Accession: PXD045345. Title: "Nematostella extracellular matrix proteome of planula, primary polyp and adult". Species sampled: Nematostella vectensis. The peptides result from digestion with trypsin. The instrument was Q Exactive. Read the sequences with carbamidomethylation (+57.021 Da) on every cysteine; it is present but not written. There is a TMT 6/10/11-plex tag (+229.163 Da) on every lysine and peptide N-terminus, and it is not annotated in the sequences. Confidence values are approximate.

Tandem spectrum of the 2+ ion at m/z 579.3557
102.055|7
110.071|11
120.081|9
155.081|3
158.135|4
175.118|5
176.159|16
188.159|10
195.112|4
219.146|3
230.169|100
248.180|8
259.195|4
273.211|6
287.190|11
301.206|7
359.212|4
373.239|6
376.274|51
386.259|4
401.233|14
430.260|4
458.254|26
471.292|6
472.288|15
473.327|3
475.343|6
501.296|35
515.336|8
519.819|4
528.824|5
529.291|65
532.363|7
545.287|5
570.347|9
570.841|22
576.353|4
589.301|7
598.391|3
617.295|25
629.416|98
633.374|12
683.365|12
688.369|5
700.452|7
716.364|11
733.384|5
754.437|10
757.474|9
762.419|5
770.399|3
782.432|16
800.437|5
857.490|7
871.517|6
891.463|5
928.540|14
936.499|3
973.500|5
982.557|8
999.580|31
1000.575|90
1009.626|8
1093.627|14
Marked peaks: 376.274 y1 +K, 475.343 y2 +V, 532.363 y3 +G, 629.416 y4 +P, 700.452 y5 +A, 757.474 y6 +G, 871.517 y7 +N, 287.190 b1 +G, 401.233 b2 +N, 458.254 b3 +G, 529.291 b4 +A, 683.365 b6 +PG, 782.432 b7 +V, 515.336 y3-NH3, 259.195 a1, 373.239 a2, 430.260 a3, 501.296 a4, 754.437 a7, 570.347 precursor-H2O 2+, 570.841 precursor-NH3 2+, 155.081 int. PG, 230.169 intact tag
Best hit: GNGAPGVK (confidence 99%)
Formula: C45[13C]8H90N12[15N]2O14
Calculated mass: 1156.6970 Da
Error: -0.1 ppm
Explained intensity: 57%
Cleavages seen: 7 of 7
Protein match: HECT-type E3 ubiquitin transferase (NEMVEDRAFT_v1g158690, A7RHD7)
Location: 293-300
Protein's organism: Nematostella vectensis
Residues the ladder does not order: none